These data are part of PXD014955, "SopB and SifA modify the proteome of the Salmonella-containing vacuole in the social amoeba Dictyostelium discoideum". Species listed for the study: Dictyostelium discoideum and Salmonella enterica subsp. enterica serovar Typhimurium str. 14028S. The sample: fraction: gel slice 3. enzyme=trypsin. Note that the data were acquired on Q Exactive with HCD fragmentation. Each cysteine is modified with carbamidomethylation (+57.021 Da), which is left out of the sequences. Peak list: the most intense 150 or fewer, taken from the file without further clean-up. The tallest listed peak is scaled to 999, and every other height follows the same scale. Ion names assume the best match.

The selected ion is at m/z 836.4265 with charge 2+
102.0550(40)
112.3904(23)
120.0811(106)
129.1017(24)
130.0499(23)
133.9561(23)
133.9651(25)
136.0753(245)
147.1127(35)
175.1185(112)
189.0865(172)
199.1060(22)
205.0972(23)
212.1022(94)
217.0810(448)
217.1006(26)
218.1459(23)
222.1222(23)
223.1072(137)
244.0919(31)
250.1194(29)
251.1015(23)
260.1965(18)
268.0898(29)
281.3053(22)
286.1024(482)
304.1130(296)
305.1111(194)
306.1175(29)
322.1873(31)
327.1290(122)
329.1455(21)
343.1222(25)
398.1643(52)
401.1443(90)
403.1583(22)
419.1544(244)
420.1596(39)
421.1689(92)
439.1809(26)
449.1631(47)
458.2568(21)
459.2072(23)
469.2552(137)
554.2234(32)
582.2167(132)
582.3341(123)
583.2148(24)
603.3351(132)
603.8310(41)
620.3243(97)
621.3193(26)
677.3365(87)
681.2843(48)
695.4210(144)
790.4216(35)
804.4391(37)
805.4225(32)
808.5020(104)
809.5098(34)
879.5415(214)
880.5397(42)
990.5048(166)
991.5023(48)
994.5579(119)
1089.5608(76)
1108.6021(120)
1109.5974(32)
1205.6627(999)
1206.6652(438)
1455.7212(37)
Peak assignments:
| m/z | ion |
|---|---|
| 1205.66 | y10 |
| 286.10 | b3-18 |
| 217.08 | b2 |
| 1206.67 | y10 M+1 |
| 304.11 | b3 |
| 136.08 | immonium Y |
| 879.54 | y7 |
| 189.09 | a2 |
| 695.42 | y5 |
| 469.26 | y3 |
| 223.11 | int(SY-28) |
| 603.34 | y10^2+ |
| 582.33 | y4 |
| 327.13 | int(PND) |
| 1108.60 | y9 |
| 994.56 | y8 |
| 175.12 | y1 |
| 120.08 | immonium F |
| 808.50 | y6 |
| 212.10 | int(PN) |
| 398.16 | int(PNDA) |
| 449.16 | b4-18 |
| 880.54 | y7 M+1 |
| 603.83 | y10^2+ M+1 |
| 102.06 | immonium E |
| 809.51 | y6 M+1 |
| 1109.60 | y9 M+1 |
| 322.19 | y2 |
| 251.10 | int(SY) |
Proposed peptide: SESYPNDALLLFFR 99%
PTMs: none
Formula: C78H114N18O23
Precursor mass error: +4.8 ppm
Share of listed intensity explained: 71%
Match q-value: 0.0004
Source protein: Cullin-5 (culE, Q54XF7)
Neutral mass: 1670.838 Da
Residues the ladder does not order: S1-E2